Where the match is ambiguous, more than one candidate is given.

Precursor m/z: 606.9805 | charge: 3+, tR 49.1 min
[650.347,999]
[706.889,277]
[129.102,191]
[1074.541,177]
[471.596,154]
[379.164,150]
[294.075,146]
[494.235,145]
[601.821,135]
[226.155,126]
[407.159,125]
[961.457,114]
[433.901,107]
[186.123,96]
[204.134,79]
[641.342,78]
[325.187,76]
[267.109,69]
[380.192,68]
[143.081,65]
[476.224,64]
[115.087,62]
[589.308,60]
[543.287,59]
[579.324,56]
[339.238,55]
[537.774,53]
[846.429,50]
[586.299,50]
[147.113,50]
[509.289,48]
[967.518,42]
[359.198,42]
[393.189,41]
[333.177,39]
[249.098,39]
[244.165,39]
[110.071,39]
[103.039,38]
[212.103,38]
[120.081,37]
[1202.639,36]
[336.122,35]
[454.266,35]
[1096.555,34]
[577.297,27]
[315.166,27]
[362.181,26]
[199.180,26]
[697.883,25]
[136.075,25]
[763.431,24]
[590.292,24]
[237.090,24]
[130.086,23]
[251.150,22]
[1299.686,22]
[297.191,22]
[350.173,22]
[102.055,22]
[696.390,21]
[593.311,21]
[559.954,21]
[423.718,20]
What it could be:
* AAC(triox)LLPKLDELRDEGK, probability 0.90
Mods: trioxidation on C3 | Monoisotopic mass: 1817.9193 Da | Explained intensity: 71% | Protein match: Albumin (ALB, P02768) | Stretches of unproven order: L11-D13
Fragment matches:
650.347  y11++
706.889  y12++
129.102  y1-H2O
1074.541  y9
379.164  a4
294.075  b3
601.821  y10++
226.155  int PK
407.159  b4
961.457  y8
186.123  y2-H2O
204.134  y2
641.342  y11-H2O++
143.081  b2
115.087  a2
339.238  int LPK
537.774  y9++
846.429  y7
586.299  y5-H2O
147.113  y1
509.289  y13+++
359.198  y6++
333.177  y3
1202.639  y10
336.122  int AC(triox)L
454.266  int PKLD
315.166  y3-H2O
697.883  y12-H2O++
763.431  y13++
130.086  y1-NH3
1299.686  y11
102.055  imm(E)
696.390  int PKLDEL
593.311  y10-NH3++
423.718  y7++

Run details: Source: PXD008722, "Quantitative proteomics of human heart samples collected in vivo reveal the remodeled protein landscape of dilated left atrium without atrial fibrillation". The specimen is from Homo sapiens. Sample conditions: material: right atrium biopsy; clinical group: mitral valve regurgitation; fraction: 1. Protease used: trypsin. Which instrument and fragmentation? Q Exactive and HCD.